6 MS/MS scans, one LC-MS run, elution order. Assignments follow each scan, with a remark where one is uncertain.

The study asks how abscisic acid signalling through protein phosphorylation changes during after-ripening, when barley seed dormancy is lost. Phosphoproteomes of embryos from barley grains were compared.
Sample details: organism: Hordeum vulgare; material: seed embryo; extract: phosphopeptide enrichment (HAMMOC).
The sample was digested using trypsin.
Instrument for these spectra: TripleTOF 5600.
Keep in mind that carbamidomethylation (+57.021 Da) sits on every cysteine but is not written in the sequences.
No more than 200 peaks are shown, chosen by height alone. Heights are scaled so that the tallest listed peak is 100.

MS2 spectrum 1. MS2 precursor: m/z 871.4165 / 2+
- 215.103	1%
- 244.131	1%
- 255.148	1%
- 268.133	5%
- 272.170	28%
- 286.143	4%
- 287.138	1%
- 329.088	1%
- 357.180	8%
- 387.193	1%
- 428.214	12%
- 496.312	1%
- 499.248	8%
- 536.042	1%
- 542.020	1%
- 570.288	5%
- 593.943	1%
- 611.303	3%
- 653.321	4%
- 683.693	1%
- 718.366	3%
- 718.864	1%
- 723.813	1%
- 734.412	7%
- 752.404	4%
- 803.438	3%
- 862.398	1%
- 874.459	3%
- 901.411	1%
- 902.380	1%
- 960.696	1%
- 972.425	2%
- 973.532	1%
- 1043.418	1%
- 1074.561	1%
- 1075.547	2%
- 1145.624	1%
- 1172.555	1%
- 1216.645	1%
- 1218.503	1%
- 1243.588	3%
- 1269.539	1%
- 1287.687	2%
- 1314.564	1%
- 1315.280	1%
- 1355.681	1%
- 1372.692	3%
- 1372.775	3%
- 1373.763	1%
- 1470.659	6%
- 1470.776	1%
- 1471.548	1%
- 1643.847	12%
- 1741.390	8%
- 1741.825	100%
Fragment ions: 272.170 y2 +PR, 387.193 y3 +D, 972.425 y8, 1172.555 y10 +TV, 1243.588 y11 +A, 215.103 b2 +(ac)-AT, 286.143 b3 +A, 357.180 b4 +A, 428.214 b5 +A, 499.248 b6 +A, 570.288 b7 +A, 1470.659 b15, 255.148 y2-NH3, 874.459 y8-H3PO4, 973.532 y9-H3PO4, 1074.561 y10-H3PO4, 1145.624 y11-H3PO4, 1216.645 y12-H3PO4, 1287.687 y13-H3PO4, 268.133 b3-H2O, 653.321 b8-H2O, 752.404 b9-H2O, 1372.692 b15-H3PO4, 862.398 precursor-H2O²⁺, 1741.825 precursor, 244.131 int. TAA
Assignment: (ac)-ATAAAAATVAS(ph)PLHDPR
Estimated probability: 99%
PTMs: acetylation on the N-terminus and phosphorylation on S11
Elemental formula: C71H117N22O27P
Calculated mass: 1740.8196 Da
Precursor error: -0.7 ppm
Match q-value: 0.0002
Residues the ladder does not order: A1-T2, T8-V9, A10-H14, P16-R17

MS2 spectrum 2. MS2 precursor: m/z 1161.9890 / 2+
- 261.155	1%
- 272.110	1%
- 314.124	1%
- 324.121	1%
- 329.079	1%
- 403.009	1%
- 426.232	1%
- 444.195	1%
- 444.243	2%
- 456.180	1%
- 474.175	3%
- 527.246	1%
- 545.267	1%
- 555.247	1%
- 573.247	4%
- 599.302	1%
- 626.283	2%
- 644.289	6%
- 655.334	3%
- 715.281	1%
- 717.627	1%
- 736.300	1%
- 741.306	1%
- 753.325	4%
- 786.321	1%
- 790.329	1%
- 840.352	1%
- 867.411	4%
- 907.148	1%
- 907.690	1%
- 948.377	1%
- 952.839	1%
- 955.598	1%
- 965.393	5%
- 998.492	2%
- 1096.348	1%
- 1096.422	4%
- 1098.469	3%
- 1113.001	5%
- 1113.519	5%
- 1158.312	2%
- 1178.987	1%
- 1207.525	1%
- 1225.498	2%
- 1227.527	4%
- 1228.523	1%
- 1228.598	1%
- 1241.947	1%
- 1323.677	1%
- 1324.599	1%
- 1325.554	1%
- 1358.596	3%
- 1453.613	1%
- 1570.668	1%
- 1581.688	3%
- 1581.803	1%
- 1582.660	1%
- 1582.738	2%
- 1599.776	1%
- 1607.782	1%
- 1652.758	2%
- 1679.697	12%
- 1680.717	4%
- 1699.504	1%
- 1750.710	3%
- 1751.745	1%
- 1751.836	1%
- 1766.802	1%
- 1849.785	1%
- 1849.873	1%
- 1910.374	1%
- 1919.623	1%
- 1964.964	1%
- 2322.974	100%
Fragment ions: 261.155 y2 +NK, 753.325 y6, 965.393 y8 +PD, 1096.422 y9 +M, 1225.498 y10 +E, 1453.613 y12 +EV, 1679.697 y14 +PE, 840.352 y14²⁺, 1750.710 y15 +A, 1849.785 y16 +V, 474.175 b5, 573.247 b6 +V, 644.289 b7 +A, 1098.469 b11, 1227.527 b12 +E, 1358.596 b13 +M, 1570.668 b15 +PD, 1766.802 b17 +PV, 655.334 y6-H3PO4, 736.300 y6-NH3, 867.411 y8-H3PO4, 948.377 y8-NH3, 1581.688 y14-H3PO4, 1652.758 y15-H3PO4, 1751.836 y16-H3PO4, 456.180 b5-H2O, 555.247 b6-H2O, 626.283 b7-H2O, 1113.001 precursor-H3PO4²⁺, 1228.523 b12 13C
Assignment: AAESDVAPEEVEMPDPVS(ph)ENK
Estimated probability: 90%
PTMs: phosphorylation on S18
Elemental formula: C93H148N23O42PS
Calculated mass: 2321.9611 Da
Precursor error: +1.0 ppm
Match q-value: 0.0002
Residues the ladder does not order: A1-D5, P8-E9, E10-V11, P14-D15, P16-V17, S18-E19, N20-K21

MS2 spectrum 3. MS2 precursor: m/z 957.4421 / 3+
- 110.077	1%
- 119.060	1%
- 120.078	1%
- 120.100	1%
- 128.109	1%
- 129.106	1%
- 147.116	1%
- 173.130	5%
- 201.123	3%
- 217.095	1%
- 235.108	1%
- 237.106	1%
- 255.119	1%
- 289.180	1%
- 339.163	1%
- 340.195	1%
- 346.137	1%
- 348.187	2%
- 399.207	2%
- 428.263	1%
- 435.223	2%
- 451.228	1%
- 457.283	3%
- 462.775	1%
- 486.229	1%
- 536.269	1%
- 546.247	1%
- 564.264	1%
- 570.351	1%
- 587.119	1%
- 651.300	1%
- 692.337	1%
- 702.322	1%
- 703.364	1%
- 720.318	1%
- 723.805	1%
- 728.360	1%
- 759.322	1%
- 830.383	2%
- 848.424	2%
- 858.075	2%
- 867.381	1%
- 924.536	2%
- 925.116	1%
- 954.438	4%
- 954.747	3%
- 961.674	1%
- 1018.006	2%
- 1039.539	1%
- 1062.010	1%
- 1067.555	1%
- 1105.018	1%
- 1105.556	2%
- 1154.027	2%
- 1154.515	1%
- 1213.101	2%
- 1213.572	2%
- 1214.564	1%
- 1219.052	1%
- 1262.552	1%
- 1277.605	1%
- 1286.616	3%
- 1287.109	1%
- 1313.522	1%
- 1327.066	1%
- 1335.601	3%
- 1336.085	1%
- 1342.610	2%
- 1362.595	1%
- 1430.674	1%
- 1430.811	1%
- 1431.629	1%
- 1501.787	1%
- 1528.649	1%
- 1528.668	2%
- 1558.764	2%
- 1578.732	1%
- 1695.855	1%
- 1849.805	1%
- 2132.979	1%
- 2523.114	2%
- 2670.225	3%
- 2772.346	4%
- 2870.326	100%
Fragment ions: 457.283 y5, 570.351 y6 +I, 428.263 y8²⁺ +ER, 1431.629 y12, 1528.668 y13 +P, 2132.979 y19, 1154.027 y21²⁺ +SS, 2523.114 y23 +SE, 2670.225 y24 +F, 1335.601 y24²⁺, 201.123 b2 +TV, 348.187 b3 +F, 435.223 b4 +S, 564.264 b5 +E, 651.300 b6 +S, 1342.610 b13, 867.381 b16²⁺ +PMY, 1327.066 b24²⁺, 1362.595 b25²⁺ +A, 924.536 y9-H3PO4, 462.775 y9-H3PO4²⁺, 1039.539 y10-H3PO4, 1558.764 y15-H3PO4, 1695.855 y16-H3PO4, 848.424 y16-H3PO4²⁺, 1018.006 y19-H3PO4²⁺, 1105.018 y21-H3PO4²⁺, 1286.616 y24-H3PO4²⁺, 546.247 b5-H2O, 720.318 b7-H2O, 173.130 a2, 536.269 a5, 120.078 immonium F, 1287.109 y24-H3PO4²⁺ 13C
Assignment: TVFSESSPELHGAPMYDS(ph)ERIPAAAK
Estimated probability: 99%
PTMs: phosphorylation on S18
Elemental formula: C122H189N32O44PS
Calculated mass: 2869.2994 Da
Precursor error: +1.8 ppm
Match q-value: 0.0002
Residues the ladder does not order: T1-V2, P8-A13, M15-Y16, D17-S18, E19-R20, P22-A24

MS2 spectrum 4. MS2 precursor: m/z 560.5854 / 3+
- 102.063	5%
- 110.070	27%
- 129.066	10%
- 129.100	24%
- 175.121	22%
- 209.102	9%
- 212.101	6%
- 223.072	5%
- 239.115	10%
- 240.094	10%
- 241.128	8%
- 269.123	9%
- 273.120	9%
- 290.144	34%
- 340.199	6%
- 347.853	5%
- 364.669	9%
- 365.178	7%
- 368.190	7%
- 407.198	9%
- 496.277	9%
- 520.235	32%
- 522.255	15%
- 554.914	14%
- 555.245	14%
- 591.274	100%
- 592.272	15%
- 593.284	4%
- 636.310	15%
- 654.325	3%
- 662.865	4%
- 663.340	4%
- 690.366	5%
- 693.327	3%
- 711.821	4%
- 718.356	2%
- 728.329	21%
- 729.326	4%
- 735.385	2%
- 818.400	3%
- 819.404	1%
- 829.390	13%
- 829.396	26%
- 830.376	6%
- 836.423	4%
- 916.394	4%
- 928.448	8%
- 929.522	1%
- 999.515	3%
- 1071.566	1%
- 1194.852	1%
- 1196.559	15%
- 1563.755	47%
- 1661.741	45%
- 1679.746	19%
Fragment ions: 175.121 y1 +R, 290.144 y2 +D, 520.235 y4 +TE, 591.274 y5 +A, 728.329 y6 +H, 364.669 y6²⁺, 829.390 y7 +T, 928.448 y8 +V, 711.821 y13²⁺, 273.120 y2-NH3, 1196.559 y12-H3PO4, 240.094 b2-H2O, 368.190 b3-H2O, 654.325 b7-H3PO4, 554.914 precursor-NH3³⁺, 1679.746 precursor, 209.102 int. HA, 239.115 int. TH, 110.070 immonium H, 555.245 precursor-NH3³⁺ 13C, 592.272 y5 13C, 729.326 y6 13C
Assignment: EQKGS(ph)AAVTHATEDR
Estimated probability: 99%
PTMs: phosphorylation on S5
Elemental formula: C64H107N22O29P
Calculated mass: 1678.7312 Da
Precursor error: +1.9 ppm
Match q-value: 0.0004
Residues the ladder does not order: E1-Q2, K3-A7, T12-E13

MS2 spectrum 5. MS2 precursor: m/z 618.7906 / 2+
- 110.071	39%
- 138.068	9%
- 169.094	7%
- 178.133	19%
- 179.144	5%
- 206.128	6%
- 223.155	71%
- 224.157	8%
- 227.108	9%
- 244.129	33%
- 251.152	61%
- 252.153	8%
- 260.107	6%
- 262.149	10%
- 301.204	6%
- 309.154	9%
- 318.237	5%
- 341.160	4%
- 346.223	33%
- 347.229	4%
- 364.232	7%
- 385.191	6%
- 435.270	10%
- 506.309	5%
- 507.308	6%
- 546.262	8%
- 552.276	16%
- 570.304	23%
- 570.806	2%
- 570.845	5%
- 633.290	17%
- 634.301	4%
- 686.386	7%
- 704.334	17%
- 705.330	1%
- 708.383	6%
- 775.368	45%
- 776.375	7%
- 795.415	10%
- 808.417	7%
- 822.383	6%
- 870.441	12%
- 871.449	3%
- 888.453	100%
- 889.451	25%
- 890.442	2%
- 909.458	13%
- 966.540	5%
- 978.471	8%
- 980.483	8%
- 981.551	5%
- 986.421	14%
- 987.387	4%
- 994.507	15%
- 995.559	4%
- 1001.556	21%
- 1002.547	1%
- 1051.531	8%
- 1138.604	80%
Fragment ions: 262.149 y2 +SR, 986.421 y10, 251.152 b2 +HI, 364.232 b3 +L, 435.270 b4 +A, 506.309 b5 +A, 808.417 b9, 546.262 y6-H3PO4, 633.290 y7-H3PO4, 704.334 y8-H3PO4, 775.368 y9-H3PO4, 888.453 y10-H3PO4, 1001.556 y11-H3PO4, 346.223 b3-H2O, 223.155 a2, 110.071 immonium H, 224.157 a2 13C, 252.153 b2 13C, 347.229 b3-H2O 13C, 776.375 y9-H3PO4 13C, 889.451 y10-H3PO4 13C
Assignment: HILAASGSAS(ph)SR
Estimated probability: 60%
Also possible: HILAASGS(ph)ASSR (25%); HILAAS(ph)GSASSR (5%)
Localization is not certain.

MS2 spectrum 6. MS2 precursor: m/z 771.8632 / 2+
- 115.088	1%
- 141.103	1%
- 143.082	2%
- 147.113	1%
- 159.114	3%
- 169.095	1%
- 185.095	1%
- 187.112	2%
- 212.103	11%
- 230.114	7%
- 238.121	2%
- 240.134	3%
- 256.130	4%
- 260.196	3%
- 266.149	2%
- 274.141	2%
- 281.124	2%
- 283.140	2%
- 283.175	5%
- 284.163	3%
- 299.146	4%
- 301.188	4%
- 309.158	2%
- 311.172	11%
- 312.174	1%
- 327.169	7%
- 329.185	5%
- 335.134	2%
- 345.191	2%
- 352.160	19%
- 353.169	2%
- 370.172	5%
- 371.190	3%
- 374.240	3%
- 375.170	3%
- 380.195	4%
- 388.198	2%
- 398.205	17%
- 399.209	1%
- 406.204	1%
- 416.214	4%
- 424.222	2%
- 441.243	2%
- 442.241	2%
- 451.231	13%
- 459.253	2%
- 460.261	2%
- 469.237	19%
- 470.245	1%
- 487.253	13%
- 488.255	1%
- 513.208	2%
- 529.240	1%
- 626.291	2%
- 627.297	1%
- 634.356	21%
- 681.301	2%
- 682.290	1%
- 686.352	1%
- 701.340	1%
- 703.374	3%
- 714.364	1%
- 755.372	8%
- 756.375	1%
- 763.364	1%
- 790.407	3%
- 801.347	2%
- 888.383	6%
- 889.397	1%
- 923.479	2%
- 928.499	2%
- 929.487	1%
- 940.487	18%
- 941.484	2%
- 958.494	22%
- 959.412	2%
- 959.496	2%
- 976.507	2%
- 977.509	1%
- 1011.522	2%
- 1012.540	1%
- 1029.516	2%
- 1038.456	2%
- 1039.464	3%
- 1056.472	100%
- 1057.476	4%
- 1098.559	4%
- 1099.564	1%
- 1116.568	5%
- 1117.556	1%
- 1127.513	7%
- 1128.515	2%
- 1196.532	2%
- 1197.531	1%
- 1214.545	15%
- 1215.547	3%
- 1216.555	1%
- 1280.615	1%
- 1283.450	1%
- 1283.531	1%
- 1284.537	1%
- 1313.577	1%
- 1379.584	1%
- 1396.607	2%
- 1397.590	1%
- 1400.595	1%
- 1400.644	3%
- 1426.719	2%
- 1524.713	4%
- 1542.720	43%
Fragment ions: 147.113 y1 +K, 260.196 y2 +L, 374.240 y3 +N, 634.356 y5 +PY, 801.347 y6 +S(ph), 888.383 y7 +S, 1056.472 y9 +PA, 1127.513 y10 +A, 1214.545 y11 +S, 1400.644 y13 +SV, 143.082 b2 +AA, 230.114 b3 +S, 329.185 b4 +V, 416.214 b5 +S, 487.253 b6 +A, 1283.531 b13, 1396.607 b14 +L, 703.374 y6-H3PO4, 790.407 y7-H3PO4, 958.494 y9-H3PO4, 1038.456 y9-H2O, 1116.568 y11-H3PO4, 1196.532 y11-H2O, 212.103 b3-H2O, 311.172 b4-H2O, 398.205 b5-H2O, 469.237 b6-H2O, 1379.584 b14-NH3, 115.088 a2, 301.188 a4, 459.253 a6, 1542.720 precursor, 141.103 int. AP-CO, 169.095 int. AP, 240.134 int. APA, 256.130 int. SAP, 274.141 int. SVS, 327.169 int. SAPA, 312.174 b4-H2O 13C, 399.209 b5-H2O 13C, 470.245 b6-H2O 13C, 488.255 b6 13C, 959.496 y9-H3PO4 13C, 1057.476 y9 13C, 1128.515 y10 13C, 1197.531 y11-H2O 13C, 1215.547 y11 13C, 1216.555 y11 13C2, 1284.537 b13 13C
Assignment: AASVSAPASS(ph)PYNLK
Estimated probability: 98%
PTMs: phosphorylation on S10
Elemental formula: C64H104N17O25P
Calculated mass: 1541.7127 Da
Precursor error: -0.5 ppm
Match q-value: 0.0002
Residues the ladder does not order: P7-A8, P11-Y12